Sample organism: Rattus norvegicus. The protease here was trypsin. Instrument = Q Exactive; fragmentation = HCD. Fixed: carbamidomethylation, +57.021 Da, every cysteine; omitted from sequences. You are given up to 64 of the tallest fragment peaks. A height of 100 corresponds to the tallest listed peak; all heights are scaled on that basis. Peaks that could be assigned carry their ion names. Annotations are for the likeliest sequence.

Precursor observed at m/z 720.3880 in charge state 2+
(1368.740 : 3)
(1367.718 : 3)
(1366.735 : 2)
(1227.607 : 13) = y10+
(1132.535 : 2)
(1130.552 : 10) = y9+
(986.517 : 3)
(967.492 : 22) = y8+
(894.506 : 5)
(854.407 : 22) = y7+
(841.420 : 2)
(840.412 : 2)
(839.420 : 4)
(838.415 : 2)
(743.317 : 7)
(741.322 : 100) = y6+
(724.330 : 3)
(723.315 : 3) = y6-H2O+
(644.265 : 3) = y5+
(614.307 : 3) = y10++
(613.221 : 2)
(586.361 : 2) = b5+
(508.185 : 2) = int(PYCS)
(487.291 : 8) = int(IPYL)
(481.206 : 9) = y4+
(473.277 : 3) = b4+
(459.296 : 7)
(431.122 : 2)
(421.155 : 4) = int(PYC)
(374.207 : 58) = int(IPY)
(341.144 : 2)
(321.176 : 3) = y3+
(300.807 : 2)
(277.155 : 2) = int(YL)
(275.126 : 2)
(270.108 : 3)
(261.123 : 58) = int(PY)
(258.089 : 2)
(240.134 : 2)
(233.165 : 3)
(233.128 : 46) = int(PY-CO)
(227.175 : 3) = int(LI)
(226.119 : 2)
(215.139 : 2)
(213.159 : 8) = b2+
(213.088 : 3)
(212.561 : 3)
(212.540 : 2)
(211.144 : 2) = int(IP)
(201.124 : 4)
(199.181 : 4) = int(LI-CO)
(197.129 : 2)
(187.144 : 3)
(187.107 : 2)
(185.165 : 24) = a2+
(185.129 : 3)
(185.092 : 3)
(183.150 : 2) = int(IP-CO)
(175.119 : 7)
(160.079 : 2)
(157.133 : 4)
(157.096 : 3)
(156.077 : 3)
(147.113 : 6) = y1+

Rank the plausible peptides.
VIPYLIPYCSSK
Certainty: strong, 90%

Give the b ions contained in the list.
b2, b4 and b5.

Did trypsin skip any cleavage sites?
Missed cleavages: none.

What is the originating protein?
17-beta-hydroxysteroid dehydrogenase 13 (Hsd17b13, Q5M875), residues 178 to 189.

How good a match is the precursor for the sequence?
The error is +5.8 ppm relative to the theoretical m/z of 720.3838.